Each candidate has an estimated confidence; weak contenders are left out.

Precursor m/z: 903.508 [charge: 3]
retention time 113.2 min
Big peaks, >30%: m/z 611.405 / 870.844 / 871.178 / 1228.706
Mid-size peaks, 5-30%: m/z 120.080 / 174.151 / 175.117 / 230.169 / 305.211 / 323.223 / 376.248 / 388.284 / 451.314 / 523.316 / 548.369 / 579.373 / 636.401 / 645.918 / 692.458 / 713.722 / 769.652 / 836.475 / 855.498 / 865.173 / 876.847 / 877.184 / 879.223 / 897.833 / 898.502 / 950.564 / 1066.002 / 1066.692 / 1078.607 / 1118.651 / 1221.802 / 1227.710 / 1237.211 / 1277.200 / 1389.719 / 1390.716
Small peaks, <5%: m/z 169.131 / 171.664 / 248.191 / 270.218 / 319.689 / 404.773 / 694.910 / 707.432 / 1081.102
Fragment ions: 451.31: y1, 579.37: y2, 692.46: y3, 1221.80: y5, 611.41: y5++, 694.91: y6++, 376.25: b1, 523.32: b2, 636.40: b3, 707.43: b4, 836.48: b5, 1078.61: b7, 645.92: y6-H3PO4++, 1389.72: b10-H3PO4, 870.84: precursor-H3PO4+++, 897.83: precursor-NH3+++, 120.08: Imm-F, 305.21: intact tag, 871.18: precursor-H3PO4+++ M+1, 1390.72: b10-H3PO4 M+1
Top candidate: [TMTpro]-AFLAELEQNS[Phospho]PK[TMTpro]IQK[TMTpro] (99%)
Modified residues: a TMTpro tag on the N-terminus, phosphorylation on S10, a TMTpro tag on K12 and a TMTpro tag on K15
Calculated mass: 2707.5132 Da
Intensity explained: 60%
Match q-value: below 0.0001
Source protein: Microtubule-actin cross-linking factor 1, isoforms 1/2/3/4/5 (MACF1, Q9UPN3)
Residues: 4512-4526
Organism: Homo sapiens
Observed mass: 2707.502 Da

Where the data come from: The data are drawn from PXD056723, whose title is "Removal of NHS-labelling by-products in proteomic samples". Species in the dataset: Homo sapiens and Bos taurus. Proteins were proteolysed with trypsin. Instrument and fragmentation method: Orbitrap Ascend, HCD.